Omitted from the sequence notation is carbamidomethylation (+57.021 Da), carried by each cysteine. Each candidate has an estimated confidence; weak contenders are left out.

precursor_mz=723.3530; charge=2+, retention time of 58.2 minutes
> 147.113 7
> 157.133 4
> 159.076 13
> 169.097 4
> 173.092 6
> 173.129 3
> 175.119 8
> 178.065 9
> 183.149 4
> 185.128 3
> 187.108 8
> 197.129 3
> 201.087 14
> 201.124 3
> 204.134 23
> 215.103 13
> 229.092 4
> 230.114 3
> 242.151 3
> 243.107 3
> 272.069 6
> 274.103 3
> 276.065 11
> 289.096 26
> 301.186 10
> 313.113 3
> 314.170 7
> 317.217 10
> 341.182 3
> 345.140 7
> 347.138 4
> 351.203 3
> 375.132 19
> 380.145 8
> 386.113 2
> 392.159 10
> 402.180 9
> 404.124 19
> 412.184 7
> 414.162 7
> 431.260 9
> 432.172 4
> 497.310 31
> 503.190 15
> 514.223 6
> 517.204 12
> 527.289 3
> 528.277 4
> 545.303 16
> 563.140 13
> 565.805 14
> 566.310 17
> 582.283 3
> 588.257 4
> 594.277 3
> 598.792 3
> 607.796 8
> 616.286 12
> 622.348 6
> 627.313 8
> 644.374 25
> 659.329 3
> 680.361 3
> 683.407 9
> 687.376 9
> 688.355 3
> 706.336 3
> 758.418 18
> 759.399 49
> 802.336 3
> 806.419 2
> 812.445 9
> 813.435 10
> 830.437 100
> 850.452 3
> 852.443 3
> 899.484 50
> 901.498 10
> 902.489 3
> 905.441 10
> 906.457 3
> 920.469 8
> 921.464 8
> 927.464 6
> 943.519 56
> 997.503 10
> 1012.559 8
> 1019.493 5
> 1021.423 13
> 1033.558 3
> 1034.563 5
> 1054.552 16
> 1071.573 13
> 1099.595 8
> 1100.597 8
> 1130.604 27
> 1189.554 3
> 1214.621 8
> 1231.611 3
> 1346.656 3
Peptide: VDCQLADVNNIGK
Certainty: almost certain
Other possibilities: none close
Modified residues: only the fixed ones
Monoisotopic mass: 1444.6980 Da
Error: -4.5 ppm
Observed mass: 1444.691 Da
Assignments:
* 147.113 = y1
* 157.133 = int LA-28
* 185.128 = int LA
* 187.108 = a2
* 204.134 = y2
* 215.103 = b2
* 229.092 = int NN
* 242.151 = int QL
* 276.065 = int DC
* 289.096 = int CQ
* 317.217 = y3
* 347.138 = a3
* 375.132 = b3
* 402.180 = int CQL
* 404.124 = int DCQ
* 431.260 = y4
* 503.190 = b4
* 517.204 = int DCQL
* 527.289 = y10-18^2+
* 528.277 = y5-17
* 545.303 = y5
* 607.796 = y11-17^2+
* 644.374 = y6
* 759.399 = y7
* 802.336 = b7
* 830.437 = y8
* 943.519 = y9
* 1054.552 = y10-17
* 1071.573 = y10
* 1231.611 = y11

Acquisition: The biological source of the sample is Homo sapiens. Conditions of this sample: strain: NB4; material: cells; medium: RPMI-1640; method: label-free nanoLC-MS/MS, Q Exactive, Top10 HCD. Fragmentation | HCD.